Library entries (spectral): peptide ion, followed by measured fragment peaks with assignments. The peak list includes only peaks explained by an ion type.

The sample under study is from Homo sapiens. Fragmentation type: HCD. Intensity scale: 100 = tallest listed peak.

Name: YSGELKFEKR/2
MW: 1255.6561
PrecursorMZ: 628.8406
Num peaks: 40
120.082 2 immonium F
136.077 62 immonium Y
145.063 4 SG internal
158.094 3 y_1-NH3
175.120 62 y_1
187.073 11 GE internal
215.140 2 EL-CO internal
223.110 32 a_2
233.094 5 b_2-H2O
242.188 14 LK internal
243.135 4 EL internal
251.104 21 b_2
274.105 26 SGE internal
286.189 3 y_2-NH3
290.116 21 b_3-H2O
300.158 6 GEL internal
303.216 100 y_2
308.128 6 b_3
387.190 14 SGEL internal
409.178 6 a_4
410.759 20 y_6++
419.158 6 b_4-H2O
432.259 24 y_3
437.172 12 b_4
466.278 10 y_7-H2O++
503.792 37 y_8++
533.314 4 KFEK internal
538.302 4 y_9-H2O++
547.308 73 y_9++
579.330 87 y_4
619.837 10 prec-H2O++
620.335 16 prec-NH3++
707.425 81 y_5
807.413 6 b_7-H2O
820.513 58 y_6
825.412 6 b_7
949.558 6 y_7
954.467 12 b_8
1006.574 49 y_8
1093.613 16 y_9
Confidence in the match: almost certain, 99%

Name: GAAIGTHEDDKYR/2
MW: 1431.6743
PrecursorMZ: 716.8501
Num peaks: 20
110.072 5 immonium H
129.067 12 b_2
175.120 27 y_1
200.104 70 b_3
338.186 9 y_2
466.281 92 y_3
481.724 34 y_7++
532.251 15 y_8++
551.757 13 y_9-H2O++
560.758 27 y_9++
581.308 44 y_4
617.303 35 y_10++
652.824 10 y_11++
696.336 32 y_5
707.845 15 prec-H2O++
825.385 41 y_6
962.436 45 y_7
1063.484 33 y_8
1102.503 28 y_9-H2O
1120.509 100 y_9
Confidence in the match: almost certain, 99%